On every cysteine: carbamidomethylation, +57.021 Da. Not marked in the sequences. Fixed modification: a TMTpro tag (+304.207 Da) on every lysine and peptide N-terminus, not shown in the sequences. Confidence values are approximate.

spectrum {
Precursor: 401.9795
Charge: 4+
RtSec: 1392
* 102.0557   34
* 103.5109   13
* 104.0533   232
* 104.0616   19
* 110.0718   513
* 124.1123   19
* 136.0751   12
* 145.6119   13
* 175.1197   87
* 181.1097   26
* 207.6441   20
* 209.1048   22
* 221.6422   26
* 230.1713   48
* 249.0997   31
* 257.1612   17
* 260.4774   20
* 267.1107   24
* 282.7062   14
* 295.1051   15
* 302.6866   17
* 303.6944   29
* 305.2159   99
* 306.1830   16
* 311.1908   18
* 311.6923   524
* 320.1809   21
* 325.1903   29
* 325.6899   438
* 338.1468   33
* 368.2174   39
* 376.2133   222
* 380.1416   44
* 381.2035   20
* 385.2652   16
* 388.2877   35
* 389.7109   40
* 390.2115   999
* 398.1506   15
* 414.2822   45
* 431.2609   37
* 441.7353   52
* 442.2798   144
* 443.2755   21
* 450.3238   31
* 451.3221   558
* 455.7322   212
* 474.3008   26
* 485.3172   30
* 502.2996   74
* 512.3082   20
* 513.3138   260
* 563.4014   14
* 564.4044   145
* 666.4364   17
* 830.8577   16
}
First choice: HAHEMMLK, 99%
Calculated mass: 1603.8824 Da
Precursor error: +4.0 ppm
Bond coverage: 7 of 7
Protein: Syntaxin-binding protein 5 (Stxbp5, Q8K400)
Protein's organism: Mus musculus
Observed mass: 1603.889 Da
Order not fixed by the main ion series: none
Annotated peaks:
ion	m/z
immonium E	102.0557
immonium M	104.0533
immonium H	110.0718
internal AH-CO	181.1097
internal AH	209.1048
b1++	221.6422
internal HE-H2O	249.0997
b2++	257.1612
b4+++	260.4774
internal HE	267.1107
y2++	282.7062
tag ion	305.2159
b3++	325.6899
internal AHE	338.1468
internal HEM-H2O	380.1416
b4-H2O++	381.2035
b4++	390.2115
internal HEM	398.1506
a1	414.2822
b1	442.2798
y1	451.3221
b5++	455.7322
a2	485.3172
b2	513.3138
y2	564.4044

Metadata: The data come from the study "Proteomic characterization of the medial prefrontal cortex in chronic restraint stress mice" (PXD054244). The analysed material came from Mus musculus. Sample conditions: material: medial prefrontal cortex. Digestion enzyme: trypsin. The spectra were recorded on Orbitrap Fusion Lumos.